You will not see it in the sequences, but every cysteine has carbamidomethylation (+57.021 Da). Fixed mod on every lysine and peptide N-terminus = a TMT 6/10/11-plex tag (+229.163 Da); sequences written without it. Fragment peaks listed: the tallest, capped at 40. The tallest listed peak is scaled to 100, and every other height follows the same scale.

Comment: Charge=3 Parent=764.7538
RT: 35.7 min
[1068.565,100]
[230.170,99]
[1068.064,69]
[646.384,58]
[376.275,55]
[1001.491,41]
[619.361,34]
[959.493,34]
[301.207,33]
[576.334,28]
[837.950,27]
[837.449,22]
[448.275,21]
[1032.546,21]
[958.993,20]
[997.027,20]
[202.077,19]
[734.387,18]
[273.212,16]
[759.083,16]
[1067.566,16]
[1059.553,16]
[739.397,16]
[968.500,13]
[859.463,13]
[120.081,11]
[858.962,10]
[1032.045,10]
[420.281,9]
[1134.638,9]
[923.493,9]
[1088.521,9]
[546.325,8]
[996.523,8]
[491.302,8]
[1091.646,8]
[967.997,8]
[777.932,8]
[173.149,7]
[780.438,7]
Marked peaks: 376.275 [y(1)] | 491.302 [y(2)] | 619.361 [y(3)] | 734.387 [y(4)] | 1091.646 [y(5)] | 546.325 [y(5)++] | 646.384 [y(7)++] | 858.962 [y(10)++] | 996.523 [y(12)++] | 301.207 [b(1)] | 448.275 [b(2)] | 576.334 [b(3)] | 739.397 [b(4)] | 1001.491 [b(6)] | 1088.521 [b(7)] | 837.449 [b(10)++] | 958.993 [b(12)++] | 273.212 [a(1)] | 420.281 [a(2)] | 759.083 [parent-NH3+++] | 120.081 [F immonium] | 230.170 [cleaved tag] | 837.950 [b(10)++ M+1] | 859.463 [y(10)++ M+1] | 959.493 [b(12)++ M+1]
Possible sequences: {"AFQYFDSIKDQDK": "99%"}
Modified residues: only the fixed ones; Molecular formula: C97[13C]12H165N20[15N]3O30; Theoretical neutral mass: 2291.2406 Da; Error: -0.5 ppm; Bonds covered: 11 of 12; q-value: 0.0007; Protein match: Tetratricopeptide repeat protein (EU348_00025, A0A411DH07); Precursor neutral mass: 2291.240 Da; Order not shown by the fragments: F5-D6

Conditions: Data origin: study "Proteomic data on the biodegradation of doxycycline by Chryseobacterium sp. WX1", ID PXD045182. Taxonomy: Chryseobacterium sp. P567. Experimental condition: strain: WX1; material: cells; time: 24 h; medium: doxycycline degradation medium. Protease: trypsin. Measured on Orbitrap Exploris 480 (HCD).